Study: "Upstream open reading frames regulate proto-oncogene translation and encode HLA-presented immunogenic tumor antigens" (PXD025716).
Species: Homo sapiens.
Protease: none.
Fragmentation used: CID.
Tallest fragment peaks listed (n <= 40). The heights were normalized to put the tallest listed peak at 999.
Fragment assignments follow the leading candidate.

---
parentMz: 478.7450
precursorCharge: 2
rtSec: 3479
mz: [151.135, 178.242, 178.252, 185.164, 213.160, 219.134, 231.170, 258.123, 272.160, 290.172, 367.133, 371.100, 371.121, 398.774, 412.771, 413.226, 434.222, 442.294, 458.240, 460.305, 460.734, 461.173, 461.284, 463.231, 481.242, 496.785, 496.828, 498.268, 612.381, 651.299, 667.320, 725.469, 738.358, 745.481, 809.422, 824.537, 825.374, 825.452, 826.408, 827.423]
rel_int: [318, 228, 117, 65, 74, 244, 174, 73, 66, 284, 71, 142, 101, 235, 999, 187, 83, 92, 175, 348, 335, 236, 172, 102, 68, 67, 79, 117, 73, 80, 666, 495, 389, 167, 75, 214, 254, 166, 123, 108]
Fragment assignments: 219.134 -> y_2, 290.172 -> y_3, 481.242 -> b_5, 667.320 -> b_6, 738.358 -> b_7, 272.160 -> y_3-H2O, 458.240 -> y_4-H2O, 463.231 -> b_5-H2O
Peptide: APNPTWASL - high
Mods: none | Formula: C44H65N11O13 | Theoretical neutral mass: 955.4763 Da | Matched intensity: 25% | Bond coverage: 3 of 8 | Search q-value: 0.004 | Species: Homo sapiens | Residues the ladder does not order: A1-T5, S8-L9